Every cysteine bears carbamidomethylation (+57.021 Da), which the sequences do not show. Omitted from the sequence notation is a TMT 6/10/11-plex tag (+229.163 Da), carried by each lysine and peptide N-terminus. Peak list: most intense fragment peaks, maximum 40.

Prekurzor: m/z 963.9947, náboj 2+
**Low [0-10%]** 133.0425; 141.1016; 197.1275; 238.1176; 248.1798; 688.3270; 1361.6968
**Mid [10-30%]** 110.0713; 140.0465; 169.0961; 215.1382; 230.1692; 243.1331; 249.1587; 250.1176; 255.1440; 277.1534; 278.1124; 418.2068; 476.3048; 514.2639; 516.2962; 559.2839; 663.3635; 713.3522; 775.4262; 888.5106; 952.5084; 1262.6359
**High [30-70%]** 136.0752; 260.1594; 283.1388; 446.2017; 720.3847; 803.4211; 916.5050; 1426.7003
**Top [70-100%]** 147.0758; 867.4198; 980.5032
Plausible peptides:
  TGQFGM[Oxidation]IPANYLELQ (prob. 99%)
PTMs: oxidation on M6
Formula: C84[13C]4H136N19[15N]O26S
Monoisotopic mass: 1925.9760 Da
Precursor error: -0.6 ppm
Explained intensity: 76%
Measured neutral mass: 1925.975 Da
Peaks accounted for: Y immonium (136.0752); int PA-CO (141.1016); y1 (147.0758); int PA (169.0961); tag ion (230.1692); y2-NH3 (243.1331); int YL-CO (249.1587); int NY-CO (250.1176); y2 (260.1594); int YL (277.1534); int NY (278.1124); int PAN (283.1388); int PANY (446.2017); b3 (516.2962); int PANYL (559.2839); b4 (663.3635); int PANYLE (688.3270); b5 (720.3847); b6-CH4SO (803.4211); b6 (867.4198); b7-CH4SO (916.5050); a7 (952.5084); b7 (980.5032); b10 (1262.6359); b11-CH4SO (1361.6968)

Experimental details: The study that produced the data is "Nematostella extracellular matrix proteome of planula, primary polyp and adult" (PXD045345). Biological source: Nematostella vectensis. Sample conditions: material: decellularized mesoglea (extracellular matrix). Protein cleavage by trypsin. Spectra were acquired on Q Exactive.